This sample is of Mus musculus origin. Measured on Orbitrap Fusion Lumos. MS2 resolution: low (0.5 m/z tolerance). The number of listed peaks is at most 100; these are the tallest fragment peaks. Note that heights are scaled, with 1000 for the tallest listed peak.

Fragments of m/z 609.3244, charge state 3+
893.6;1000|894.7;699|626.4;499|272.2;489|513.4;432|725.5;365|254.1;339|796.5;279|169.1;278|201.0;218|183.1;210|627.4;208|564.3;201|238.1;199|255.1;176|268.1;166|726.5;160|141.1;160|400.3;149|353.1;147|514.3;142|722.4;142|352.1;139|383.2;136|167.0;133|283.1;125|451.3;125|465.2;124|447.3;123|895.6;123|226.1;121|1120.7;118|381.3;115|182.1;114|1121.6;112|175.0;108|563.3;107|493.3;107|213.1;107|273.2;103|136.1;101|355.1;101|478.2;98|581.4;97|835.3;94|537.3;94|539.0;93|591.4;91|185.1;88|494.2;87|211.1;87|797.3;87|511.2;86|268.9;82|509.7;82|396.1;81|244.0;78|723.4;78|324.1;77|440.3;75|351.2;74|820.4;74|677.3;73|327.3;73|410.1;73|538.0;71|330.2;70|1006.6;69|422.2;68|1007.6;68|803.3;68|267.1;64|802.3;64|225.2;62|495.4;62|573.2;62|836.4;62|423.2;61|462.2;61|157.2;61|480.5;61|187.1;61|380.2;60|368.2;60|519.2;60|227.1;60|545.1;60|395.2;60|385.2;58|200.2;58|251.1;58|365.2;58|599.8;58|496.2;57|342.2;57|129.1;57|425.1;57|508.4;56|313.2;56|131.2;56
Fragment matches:
175.0 → y1+
272.2 → y2+
400.3 → y3+
513.4 → y4+
626.4 → y5+
725.5 → y6+
796.5 → y7+
893.6 → y8+
447.3 → y8++
1006.6 → y9+
1120.7 → y10+
352.1 → b3+
451.3 → b4+
820.4 → b8+
157.2 → y1-H2O+
383.2 → y3-NH3+
183.1 → b2-H3PO4+
440.3 → b5-H3PO4+
537.3 → b6-H3PO4+
722.4 → b8-H3PO4+
802.3 → b8-H2O+
803.3 → b8-NH3+
324.1 → a3+
254.1 → b3-H3PO4+ or y2-H2O+
514.3 → y4+ isotope
627.4 → y5+ isotope
723.4 → b8-H3PO4+ isotope
726.5 → y6+ isotope
797.3 → y7+ isotope
894.7 → y8+ isotope
ID: [Acetyl]-AS[Phospho]AVSPANLPAVLLQPR (99%)
Mods: acetylation on the N-terminus and phosphorylation on S2; Share of listed intensity explained: 51%; Bonds covered: 12 of 16